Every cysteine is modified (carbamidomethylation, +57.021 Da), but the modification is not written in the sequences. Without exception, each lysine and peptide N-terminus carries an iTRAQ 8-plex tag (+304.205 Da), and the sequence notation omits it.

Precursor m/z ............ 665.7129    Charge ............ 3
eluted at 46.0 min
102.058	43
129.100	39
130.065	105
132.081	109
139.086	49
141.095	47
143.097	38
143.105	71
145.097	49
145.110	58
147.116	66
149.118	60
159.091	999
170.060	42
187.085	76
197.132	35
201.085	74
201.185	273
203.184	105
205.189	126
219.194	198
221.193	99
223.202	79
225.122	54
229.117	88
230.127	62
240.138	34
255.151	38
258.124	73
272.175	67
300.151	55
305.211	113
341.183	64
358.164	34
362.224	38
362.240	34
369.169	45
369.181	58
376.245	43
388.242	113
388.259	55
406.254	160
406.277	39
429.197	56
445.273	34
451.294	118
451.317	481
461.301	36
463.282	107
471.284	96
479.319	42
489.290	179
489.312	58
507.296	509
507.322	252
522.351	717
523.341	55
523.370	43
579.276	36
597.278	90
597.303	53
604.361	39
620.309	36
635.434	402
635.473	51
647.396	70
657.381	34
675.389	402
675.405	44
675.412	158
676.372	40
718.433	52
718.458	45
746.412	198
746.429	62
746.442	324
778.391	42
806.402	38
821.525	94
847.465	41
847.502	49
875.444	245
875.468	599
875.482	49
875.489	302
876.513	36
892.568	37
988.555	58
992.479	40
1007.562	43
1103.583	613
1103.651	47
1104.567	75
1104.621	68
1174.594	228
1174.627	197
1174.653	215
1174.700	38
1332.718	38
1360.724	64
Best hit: TTPAAELDAWLAK
P(correct): 99%
Modifications: only the fixed ones
Molecular formula: C77[13C]14H147N21[15N]2O26
Precursor mass error: -6.5 ppm
From protein: Basophilic leukemia-expressed protein (C11orf68, A0ABI7ZR44)
Residues: 83-95
Organism: Felis catus
Observed mass: 1994.117 Da
Order taken from the database: T2-P3
Peak annotations: 159.091 (W immonium), 305.211 (intact tag), 341.183 (internal TPAA), 406.254 (b(1)), 429.197 (internal AELD), 451.317 (y(1)), 479.319 (a(2)), 489.290 (b(2)-H2O), 522.351 (y(2)), 604.361 (b(3)), 635.434 (y(3)), 657.381 (b(4)-H2O), 675.405 (b(4)), 746.429 (b(5)), 821.525 (y(4)), 875.482 (b(6)), 892.568 (y(5)), 988.555 (b(7)), 1103.583 (b(8)), 1103.651 (y(7)-NH3), 1174.627 (b(9)), 1332.718 (a(10)), 1360.724 (b(10))

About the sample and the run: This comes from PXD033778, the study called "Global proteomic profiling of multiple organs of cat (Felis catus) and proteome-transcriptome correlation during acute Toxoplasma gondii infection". Biological source: Felis catus. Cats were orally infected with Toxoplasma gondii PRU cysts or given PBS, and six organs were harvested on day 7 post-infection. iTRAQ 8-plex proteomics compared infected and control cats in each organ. Tissue lysed in urea/thiourea, trypsin digestion, 8-plex iTRAQ labelling, SCX into 20 fractions, nanoLC on C18, TripleTOF 5600 data-dependent acquisition. Experimental condition: time: 7 days post-infection. The peptides result from digestion with trypsin. Acquired on TripleTOF 5600.